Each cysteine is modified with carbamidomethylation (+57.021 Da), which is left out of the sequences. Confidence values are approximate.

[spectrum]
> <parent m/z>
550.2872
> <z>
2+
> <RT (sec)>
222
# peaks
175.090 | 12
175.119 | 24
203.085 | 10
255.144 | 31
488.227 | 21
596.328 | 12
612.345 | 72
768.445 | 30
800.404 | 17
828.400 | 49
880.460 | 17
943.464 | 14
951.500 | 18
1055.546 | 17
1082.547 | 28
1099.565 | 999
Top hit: MAERPTAAPR, 0.99
Mods: none; Molecular formula: C45H78N16O14S; Calculated monoisotopic mass: 1098.5604 Da; Intensity explained: 95%; Backbone bonds with an ion: 5 of 9; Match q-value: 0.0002; Precursor neutral mass: 1098.560 Da
Peaks accounted for: 175.090 a2, 175.119 y1, 203.085 b2, 255.144 y2-NH3, 488.227 b4, 612.345 y6, 768.445 y7, 800.404 a8, 828.400 b8, 880.460 y8-NH3, 951.500 y9-NH3, 1099.565 parent

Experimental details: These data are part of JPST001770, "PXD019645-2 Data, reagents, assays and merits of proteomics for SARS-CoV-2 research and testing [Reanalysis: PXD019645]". Proteolysis was carried out with trypsin. MS instrument: Orbitrap Fusion Lumos.